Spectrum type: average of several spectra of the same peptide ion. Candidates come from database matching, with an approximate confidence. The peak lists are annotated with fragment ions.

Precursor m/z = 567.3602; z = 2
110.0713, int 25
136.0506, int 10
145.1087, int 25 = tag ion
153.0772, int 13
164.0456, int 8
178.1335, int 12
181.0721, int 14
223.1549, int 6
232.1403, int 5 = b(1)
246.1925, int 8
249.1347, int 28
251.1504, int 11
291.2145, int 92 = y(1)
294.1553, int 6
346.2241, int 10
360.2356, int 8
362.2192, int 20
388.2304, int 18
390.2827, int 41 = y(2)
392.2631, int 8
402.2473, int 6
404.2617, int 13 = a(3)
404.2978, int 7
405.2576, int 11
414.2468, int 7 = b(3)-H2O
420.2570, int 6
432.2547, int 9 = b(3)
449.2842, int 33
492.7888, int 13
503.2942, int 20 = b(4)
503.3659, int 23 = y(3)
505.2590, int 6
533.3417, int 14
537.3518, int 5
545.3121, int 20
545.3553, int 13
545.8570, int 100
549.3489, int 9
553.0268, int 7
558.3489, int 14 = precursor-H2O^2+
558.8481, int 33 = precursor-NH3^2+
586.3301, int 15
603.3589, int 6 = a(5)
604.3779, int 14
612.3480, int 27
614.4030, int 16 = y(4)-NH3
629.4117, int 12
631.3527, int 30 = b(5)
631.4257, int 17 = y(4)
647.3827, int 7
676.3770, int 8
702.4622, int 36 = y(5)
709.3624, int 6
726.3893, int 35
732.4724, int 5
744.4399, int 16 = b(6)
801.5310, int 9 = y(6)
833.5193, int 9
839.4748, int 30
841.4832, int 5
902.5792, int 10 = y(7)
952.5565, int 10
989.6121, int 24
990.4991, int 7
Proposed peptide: (+144.10)-STVAQLVK(+144.10) - 0.99
Elemental formula: C45[13C]6H92N12[15N]2O14
Bond coverage: 7 of 7
Residues the ladder does not order: none

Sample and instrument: The material is from Plasmodium falciparum. Fragmentation by HCD.